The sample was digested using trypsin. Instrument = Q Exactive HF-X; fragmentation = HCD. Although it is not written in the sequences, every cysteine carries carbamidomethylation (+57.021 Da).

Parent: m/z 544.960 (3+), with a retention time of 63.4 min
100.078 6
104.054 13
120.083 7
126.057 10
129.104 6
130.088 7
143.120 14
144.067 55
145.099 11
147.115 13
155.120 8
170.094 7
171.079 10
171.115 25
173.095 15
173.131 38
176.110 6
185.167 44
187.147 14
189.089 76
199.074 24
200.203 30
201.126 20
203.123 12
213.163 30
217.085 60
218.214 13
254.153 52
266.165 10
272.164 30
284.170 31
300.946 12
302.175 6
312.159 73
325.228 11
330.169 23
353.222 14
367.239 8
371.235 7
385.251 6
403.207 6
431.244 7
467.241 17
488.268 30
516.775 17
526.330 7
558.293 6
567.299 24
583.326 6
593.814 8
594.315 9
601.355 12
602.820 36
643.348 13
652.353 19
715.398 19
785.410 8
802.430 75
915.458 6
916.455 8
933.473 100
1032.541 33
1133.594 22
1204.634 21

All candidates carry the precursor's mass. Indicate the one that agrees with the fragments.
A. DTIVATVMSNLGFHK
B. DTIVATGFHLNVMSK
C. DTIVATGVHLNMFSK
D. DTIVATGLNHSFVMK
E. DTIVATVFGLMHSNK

A, DTIVATVMSNLGFHK. How many b and y ions match? 17 for A, 10 for B, 10 for C, 10 for D and 12 for E.

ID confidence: secure
What each peak is: 933.47 y8, 189.09 a2, 802.43 y7, 312.16 b3-H2O, 217.09 b2, 254.15 VAT-H2O internal, 185.17 IV-CO internal, 173.13 TV-CO internal, 602.82 y11^2, 1032.54 y9, 488.27 y4, 272.16 VAT internal, 213.16 IV internal, 171.12 VA internal, 199.07 b2-H2O, 567.30 y10^2, 330.17 b3, 1133.59 y10, 1204.63 y11, 201.13 TV internal, 715.40 y6, 652.35 y12^2, 516.78 y9^2, 467.24 y8^2, 173.10 AT internal, 143.12 VA-CO internal, 147.12 y1, 643.35 y12-H2O^2, 104.05 imm M, 601.36 y5, 145.10 AT-CO internal, 266.17 y2-H2O, 594.32 y11-H2O^2 13C, 593.81 y11-H2O^2, 785.41 y7-NH3, 916.46 y8-NH3, 431.24 y3, 371.24 VATV internal, 120.08 imm F, 130.09 y1-NH3, 129.10 y1-H2O, 558.29 y10-H2O^2, 403.21 ATVM internal, 302.18 a3, 385.25 TIVA internal, 915.46 y8-H2O